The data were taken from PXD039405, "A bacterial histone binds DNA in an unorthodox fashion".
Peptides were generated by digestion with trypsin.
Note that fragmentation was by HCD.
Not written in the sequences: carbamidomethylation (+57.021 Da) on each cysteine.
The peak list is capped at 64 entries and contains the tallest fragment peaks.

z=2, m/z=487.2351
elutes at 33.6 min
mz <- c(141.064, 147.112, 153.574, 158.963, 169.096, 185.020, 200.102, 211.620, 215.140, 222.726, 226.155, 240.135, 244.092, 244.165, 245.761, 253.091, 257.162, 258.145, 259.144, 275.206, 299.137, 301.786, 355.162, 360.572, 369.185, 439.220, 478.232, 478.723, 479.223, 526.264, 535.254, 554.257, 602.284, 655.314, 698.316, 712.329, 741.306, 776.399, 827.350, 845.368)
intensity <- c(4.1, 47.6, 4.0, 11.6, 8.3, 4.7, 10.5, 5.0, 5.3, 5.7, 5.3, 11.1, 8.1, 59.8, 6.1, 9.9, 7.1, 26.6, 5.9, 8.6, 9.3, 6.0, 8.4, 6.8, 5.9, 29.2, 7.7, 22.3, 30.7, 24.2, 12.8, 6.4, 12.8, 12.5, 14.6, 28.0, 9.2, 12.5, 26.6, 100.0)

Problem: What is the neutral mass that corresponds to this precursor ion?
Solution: Computed: 972.456 Da. Method: (m/z − 1.00728) × 2.

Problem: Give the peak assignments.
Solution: 147.112 [y1 +K]; 439.220 [y3 +YE]; 602.284 [y4 +Y]; 845.368 [y7 +GAD]; 257.162 [b3 +KGA]; 535.254 [b5 +DY]; 698.316 [b6 +Y]; 827.350 [b7 +E]; 258.145 [y2-H2O]; 169.096 [b2-NH3]; 240.135 [b3-NH3]; 355.162 [b4-NH3]; 478.232 [prec-H2O^2+]; 478.723 [prec-NH3^2+]; 244.092 [int GAD]

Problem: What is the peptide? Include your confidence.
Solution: KGADYYEK
Match probability: 0.99
Competing matches: -

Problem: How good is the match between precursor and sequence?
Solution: Compared with the calculated m/z (487.2349), the error amounts to +0.4 ppm.

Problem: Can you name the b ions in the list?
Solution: b3, b5, b6 and b7.